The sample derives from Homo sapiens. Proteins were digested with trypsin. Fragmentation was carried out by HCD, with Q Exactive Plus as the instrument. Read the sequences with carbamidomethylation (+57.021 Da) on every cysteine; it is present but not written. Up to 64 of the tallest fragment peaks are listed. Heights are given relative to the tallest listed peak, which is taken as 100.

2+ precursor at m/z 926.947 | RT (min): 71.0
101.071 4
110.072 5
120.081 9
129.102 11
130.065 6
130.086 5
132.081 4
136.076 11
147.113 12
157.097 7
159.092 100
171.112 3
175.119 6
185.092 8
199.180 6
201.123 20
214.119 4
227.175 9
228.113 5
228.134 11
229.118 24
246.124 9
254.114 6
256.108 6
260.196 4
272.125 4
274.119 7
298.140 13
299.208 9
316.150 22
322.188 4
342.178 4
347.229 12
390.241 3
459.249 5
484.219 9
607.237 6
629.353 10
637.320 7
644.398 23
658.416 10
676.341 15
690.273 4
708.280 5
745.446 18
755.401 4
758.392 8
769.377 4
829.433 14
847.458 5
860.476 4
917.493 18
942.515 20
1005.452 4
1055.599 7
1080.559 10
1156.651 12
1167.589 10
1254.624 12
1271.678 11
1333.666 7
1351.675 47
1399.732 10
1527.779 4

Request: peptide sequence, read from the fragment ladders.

For the precursor at m/z 926.947 in charge state 2+, the neutral mass is 1851.879 Da.

For the y series, read from the C-terminus and start from water plus a proton (19.018):
y1 147.113: +128.095 = K
y2 260.196: +113.083 = L/I
y3 347.229: +87.033 = S
y? 644.398: +297.169 = residues not identified by this step
y? 745.446: +101.048 = T
y? 860.476: +115.030 = D
y? 917.493: +57.017 = G
y? 1080.559: +163.066 = Y
y? 1167.589: +87.030 = S
y? 1254.624: +87.035 = S
y? 1351.675: +97.051 = P
From the end of the y ladder to the whole peptide (MH+): 501.21 = residues not identified by this step

The b ladder begins at 1.007 (a proton) and is read from the N-terminus:
b2 229.118: +228.111 = a gap (could be D + L/I, or E + V, or M + P, in either order)
b3 316.150: +87.032 = S

b 316.150 plus y 1351.675 differs from the neutral mass plus two protons by 186.07 = W

The steps fix [gap 228.111]SWPSSYGDT[gap 297.169]SLK, where a mass stands for residues that they leave open. I and L are not distinguished.

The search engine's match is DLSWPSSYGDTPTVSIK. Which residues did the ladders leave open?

- DL: calculated 228.111, observed 228.111
- PTV: calculated 297.169, observed 297.169
Total: 1851.889 Da calculated, 1851.879 Da from the precursor.

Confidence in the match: 0.90
Fragment matches:
m/z 159.092: immonium W
m/z 1351.675: y13
m/z 229.118: b2
m/z 644.398: y6
m/z 316.150: b3
m/z 201.123: a2
m/z 917.493: y9
m/z 745.446: y7
m/z 676.341: y13++
m/z 298.140: b3-H2O
m/z 347.229: y3
m/z 147.113: y1
m/z 1254.624: y12
m/z 136.076: immonium Y
m/z 129.102: y1-H2O
m/z 1167.589: y11
m/z 1080.559: y10
m/z 484.219: b4-H2O
m/z 246.124: SW-CO internal
m/z 185.092: PS internal
m/z 274.119: SW internal
m/z 157.097: PS-CO internal
m/z 1333.666: y13-H2O
m/z 607.237: PSSYGD internal
m/z 256.108: SW-H2O internal
m/z 254.114: PSS-H2O internal
m/z 130.086: y1-NH3
m/z 459.249: y9++
m/z 860.476: y8
m/z 769.377: y14++
m/z 260.196: y2
m/z 272.125: PSS internal
Probably mixed in: IGGVQQDTILAEGLHFR, 2+, precursor 927.50. Ions: b2 171.112, y1 175.119, b3 228.134, y2 322.188, y5 629.353, y6 758.392, y7 829.433, y8 942.515, y9 1055.599, y10 1156.651, y11 1271.678, y12 1399.732